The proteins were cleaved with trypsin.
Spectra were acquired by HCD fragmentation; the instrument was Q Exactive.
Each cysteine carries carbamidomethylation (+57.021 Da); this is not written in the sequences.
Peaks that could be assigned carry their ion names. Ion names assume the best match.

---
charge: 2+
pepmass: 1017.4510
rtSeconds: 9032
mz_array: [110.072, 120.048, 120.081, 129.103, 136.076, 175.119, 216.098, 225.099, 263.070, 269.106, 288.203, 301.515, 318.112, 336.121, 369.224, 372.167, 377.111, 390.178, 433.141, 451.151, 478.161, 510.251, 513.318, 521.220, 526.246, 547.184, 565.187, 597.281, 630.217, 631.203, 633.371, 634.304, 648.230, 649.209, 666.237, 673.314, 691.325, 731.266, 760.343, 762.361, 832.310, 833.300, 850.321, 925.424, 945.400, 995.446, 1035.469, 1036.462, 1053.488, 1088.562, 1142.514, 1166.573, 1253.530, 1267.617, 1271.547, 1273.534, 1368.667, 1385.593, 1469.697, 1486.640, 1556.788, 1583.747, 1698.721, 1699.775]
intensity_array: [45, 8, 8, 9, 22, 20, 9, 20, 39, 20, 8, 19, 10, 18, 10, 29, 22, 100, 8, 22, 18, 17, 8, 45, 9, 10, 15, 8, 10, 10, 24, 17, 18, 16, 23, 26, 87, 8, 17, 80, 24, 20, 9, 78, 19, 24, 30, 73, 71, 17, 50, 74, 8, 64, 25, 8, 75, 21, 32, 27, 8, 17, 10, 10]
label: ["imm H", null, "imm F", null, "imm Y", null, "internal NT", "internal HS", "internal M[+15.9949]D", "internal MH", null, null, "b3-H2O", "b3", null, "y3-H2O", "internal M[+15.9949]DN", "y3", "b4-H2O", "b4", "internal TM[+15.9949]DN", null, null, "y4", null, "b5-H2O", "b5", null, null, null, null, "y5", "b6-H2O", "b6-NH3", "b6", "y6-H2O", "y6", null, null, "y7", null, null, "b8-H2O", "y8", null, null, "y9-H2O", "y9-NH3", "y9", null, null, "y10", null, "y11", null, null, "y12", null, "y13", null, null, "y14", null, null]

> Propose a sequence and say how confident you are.
STM[+15.9949]DNTTTIQYAGLMHSF 0.99

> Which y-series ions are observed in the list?
y3, y4, y5, y6, y7, y8, y9, y10, y11, y12, y13 and y14.